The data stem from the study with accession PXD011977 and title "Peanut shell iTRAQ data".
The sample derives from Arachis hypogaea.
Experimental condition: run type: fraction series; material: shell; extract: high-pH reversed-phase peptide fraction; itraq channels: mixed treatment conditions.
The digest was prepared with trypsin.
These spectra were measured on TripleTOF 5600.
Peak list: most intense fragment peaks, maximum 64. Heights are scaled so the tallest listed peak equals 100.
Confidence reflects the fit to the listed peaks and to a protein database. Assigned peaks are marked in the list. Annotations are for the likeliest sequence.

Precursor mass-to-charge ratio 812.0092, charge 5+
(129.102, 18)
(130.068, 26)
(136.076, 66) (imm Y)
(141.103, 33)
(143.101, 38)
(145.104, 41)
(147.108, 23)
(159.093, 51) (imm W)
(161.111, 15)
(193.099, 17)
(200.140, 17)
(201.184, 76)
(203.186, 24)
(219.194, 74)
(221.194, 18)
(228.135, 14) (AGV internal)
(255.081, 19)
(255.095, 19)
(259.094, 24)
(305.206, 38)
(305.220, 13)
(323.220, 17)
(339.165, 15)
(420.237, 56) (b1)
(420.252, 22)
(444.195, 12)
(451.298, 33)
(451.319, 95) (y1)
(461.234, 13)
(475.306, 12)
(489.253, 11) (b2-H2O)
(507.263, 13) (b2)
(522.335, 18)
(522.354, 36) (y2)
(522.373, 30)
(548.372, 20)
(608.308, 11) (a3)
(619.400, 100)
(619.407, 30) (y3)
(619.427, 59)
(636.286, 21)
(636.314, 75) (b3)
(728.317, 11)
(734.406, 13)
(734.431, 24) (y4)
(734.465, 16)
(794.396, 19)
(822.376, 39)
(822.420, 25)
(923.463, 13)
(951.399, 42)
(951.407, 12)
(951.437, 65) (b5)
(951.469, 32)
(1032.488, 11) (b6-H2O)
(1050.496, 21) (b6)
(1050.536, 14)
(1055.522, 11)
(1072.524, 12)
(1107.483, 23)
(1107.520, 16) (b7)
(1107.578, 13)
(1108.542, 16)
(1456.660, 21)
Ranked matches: {"[iTRAQ8plex]-N[Deamidated]SEWEVGYNAMTDK[iTRAQ8plex]YENLVEAGVIDPAK[iTRAQ8plex]": "90%"}
PTMs: an iTRAQ 8-plex tag on the N-terminus, deamidation on N1, an iTRAQ 8-plex tag on K14 and an iTRAQ 8-plex tag on K28; Mass error: -12.5 ppm; Intensity explained: 33%; Bond coverage: 10 of 27; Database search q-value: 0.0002; Residues the ladder does not order: W4-E5, Y8-I24